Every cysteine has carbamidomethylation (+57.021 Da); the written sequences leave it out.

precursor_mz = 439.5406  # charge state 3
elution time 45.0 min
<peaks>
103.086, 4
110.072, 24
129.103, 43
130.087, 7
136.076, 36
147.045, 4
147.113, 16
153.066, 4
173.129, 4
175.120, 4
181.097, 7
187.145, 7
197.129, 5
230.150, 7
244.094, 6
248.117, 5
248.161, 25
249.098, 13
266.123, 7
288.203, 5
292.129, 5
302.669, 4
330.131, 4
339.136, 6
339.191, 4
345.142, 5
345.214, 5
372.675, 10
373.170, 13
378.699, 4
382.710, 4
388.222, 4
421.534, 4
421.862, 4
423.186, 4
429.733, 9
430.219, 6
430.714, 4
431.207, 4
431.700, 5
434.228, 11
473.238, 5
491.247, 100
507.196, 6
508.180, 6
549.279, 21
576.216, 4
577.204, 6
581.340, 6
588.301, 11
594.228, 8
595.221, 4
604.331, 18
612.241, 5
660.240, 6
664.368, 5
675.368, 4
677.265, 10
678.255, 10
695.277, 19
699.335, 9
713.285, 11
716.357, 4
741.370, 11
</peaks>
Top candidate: QHSN(deam)GSTIGGETK
Confidence: good
PTMs: deamidation on N4
Calculated mass: 1315.6004 Da
Precursor mass error: -0.3 ppm
Share of listed intensity explained: 55%
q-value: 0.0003
Taxon: Saccharomyces cerevisiae
Residues the ladder does not order: Q1-H2, S3-S6, G10-E11
Ion assignments: 491.247 [y5], 129.103 [y1-H2O], 248.161 [y2], 110.072 [imm. H], 695.277 [b7-H2O], 604.331 [y6], 147.113 [y1], 249.098 [b2-NH3], 434.228 [y4], 713.285 [b7], 594.228 [b6-H2O], 130.087 [y1-NH3], 230.150 [y2-H2O], 266.123 [b2], 508.180 [b5-NH3], 507.196 [b5-H2O], 244.094 [GGE internal], 248.117 [b2-H2O], 612.241 [b6], 473.238 [y5-H2O], 345.142 [GGET internal], 302.669 [y6²⁺]

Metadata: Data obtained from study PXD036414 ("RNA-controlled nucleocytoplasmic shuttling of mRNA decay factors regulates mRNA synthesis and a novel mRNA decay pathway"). The biological material was derived from Saccharomyces cerevisiae. FLAG-tagged Xrn1 interactome affinity purified from yeast, separated by SDS-PAGE, in-gel trypsin digestion, LC-MS/MS on Q Exactive. Sample details: treatment: anti-FLAG pull-down (bait Xrn1-FLAG); extract: SDS-PAGE in-gel tryptic digest. Enzymatic digestion was performed using trypsin. Precursors were fragmented using HCD; instrument: Q Exactive.